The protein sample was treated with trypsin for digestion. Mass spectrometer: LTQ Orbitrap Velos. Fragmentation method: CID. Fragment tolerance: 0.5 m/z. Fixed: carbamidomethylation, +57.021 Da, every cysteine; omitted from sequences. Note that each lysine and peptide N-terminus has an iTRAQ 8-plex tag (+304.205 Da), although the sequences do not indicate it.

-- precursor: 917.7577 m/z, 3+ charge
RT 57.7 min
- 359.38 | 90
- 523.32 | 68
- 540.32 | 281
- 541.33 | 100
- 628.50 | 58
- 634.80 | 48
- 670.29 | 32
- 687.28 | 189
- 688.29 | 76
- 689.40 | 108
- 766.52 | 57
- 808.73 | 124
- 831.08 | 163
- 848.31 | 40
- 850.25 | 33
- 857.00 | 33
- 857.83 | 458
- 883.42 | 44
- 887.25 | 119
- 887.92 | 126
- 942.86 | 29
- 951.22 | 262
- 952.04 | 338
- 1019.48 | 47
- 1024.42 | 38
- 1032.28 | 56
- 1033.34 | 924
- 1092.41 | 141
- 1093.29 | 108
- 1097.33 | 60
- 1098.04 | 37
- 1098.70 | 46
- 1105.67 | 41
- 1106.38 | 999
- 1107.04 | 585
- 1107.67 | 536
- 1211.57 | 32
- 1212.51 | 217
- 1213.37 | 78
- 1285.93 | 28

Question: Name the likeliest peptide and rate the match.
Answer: TNPHRDDDFEELQYFPNFY (confidence 0.99)

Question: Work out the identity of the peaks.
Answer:
| m/z | ion |
|---|---|
| 523.32 | y4-NH3 |
| 540.32 | y4 |
| 541.33 | y4+i |
| 628.50 | b8²⁺ |
| 634.80 | b13³⁺ |
| 670.29 | y5-NH3 |
| 687.28 | y5 |
| 688.29 | y5+i |
| 689.40 | b14³⁺ |
| 766.52 | b10²⁺ |
| 808.73 | b17³⁺ |
| 831.08 | b11²⁺ |
| 850.25 | y6 |
| 857.83 | b18³⁺ |
| 887.92 | b12²⁺ |
| 951.22 | b13²⁺ |
| 1033.34 | b14²⁺ |
| 1106.38 | b15²⁺ |
| 1107.67 | y17-H2O²⁺ |
| 1212.51 | b17²⁺ |
| 1285.93 | b18²⁺ |

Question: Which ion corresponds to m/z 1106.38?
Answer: Identity of m/z 1106.38: b15²⁺ - the first 15 residues (TNPHRDDDFEELQYF), charge 2+.

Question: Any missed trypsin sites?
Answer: 1 missed: after R5.

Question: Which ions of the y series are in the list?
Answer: y4, y5 and y6.